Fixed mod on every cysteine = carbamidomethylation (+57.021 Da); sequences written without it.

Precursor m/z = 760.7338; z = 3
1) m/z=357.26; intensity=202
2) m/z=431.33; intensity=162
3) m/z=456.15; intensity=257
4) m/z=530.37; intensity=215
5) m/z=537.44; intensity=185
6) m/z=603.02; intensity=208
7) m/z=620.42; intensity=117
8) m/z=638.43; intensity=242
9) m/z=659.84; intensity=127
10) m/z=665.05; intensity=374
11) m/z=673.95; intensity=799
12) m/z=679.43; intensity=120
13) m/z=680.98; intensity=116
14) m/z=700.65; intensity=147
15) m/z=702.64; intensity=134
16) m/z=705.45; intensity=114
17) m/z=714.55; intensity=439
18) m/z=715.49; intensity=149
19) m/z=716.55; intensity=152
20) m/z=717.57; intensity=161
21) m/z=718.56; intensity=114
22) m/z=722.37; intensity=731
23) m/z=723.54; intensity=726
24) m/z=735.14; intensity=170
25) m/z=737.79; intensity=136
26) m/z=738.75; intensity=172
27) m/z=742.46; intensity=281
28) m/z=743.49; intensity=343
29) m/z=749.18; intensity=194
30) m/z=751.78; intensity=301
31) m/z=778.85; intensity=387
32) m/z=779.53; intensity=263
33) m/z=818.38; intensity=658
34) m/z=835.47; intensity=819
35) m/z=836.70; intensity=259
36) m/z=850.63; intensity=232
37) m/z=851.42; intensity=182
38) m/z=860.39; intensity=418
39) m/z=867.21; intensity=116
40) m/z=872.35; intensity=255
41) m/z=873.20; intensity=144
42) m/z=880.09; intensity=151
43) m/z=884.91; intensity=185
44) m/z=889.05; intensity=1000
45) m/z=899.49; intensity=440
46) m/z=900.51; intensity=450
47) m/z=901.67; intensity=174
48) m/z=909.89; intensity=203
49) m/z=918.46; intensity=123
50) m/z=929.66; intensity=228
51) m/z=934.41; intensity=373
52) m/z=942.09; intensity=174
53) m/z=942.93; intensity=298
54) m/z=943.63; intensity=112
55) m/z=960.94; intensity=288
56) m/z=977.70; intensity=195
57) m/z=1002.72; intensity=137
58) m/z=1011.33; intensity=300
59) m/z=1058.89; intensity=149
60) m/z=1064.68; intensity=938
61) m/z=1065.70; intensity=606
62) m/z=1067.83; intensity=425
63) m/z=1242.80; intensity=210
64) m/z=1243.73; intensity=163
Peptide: TMGATGLKEVSEAAVLNANYIK
ID confidence: 0.99
Modifications: none
Formula: C99H166N26O33S
Calculated monoisotopic mass: 2279.1831 Da
Mass error: -1.6 ppm
Matched intensity: 28%
Backbone bonds with an ion: 10 of 21
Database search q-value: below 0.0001
Source protein: Probable glycine dehydrogenase (decarboxylating) subunit 2 (gcvPB, A6QH79)
Protein positions: 343-364
Organism: Staphylococcus aureus
Order not fixed by the main ion series: T1-A4, G6-E12, N17-A18
Assignments:
537.44: y4
722.37: y6 +NA
835.47: y7 +L
934.41: y8 +V
909.89: y17(2+)
960.94: y18(2+) +T
603.02: b12(2+)
673.95: b14(2+) +AA
929.66: b19(2+)
1011.33: b20(2+) +Y
1067.83: b21(2+) +I
714.55: b15-H2O(2+)
872.35: b18(2+) or b9-NH3

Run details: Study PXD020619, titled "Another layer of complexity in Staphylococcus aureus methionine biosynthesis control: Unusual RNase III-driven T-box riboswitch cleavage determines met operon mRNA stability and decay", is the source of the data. The sample comes from Staphylococcus aureus subsp. aureus str. Newman. The proteins were cleaved with trypsin. Precursors were fragmented using CID. Fragment masses are of low resolution, good to about 0.5 m/z.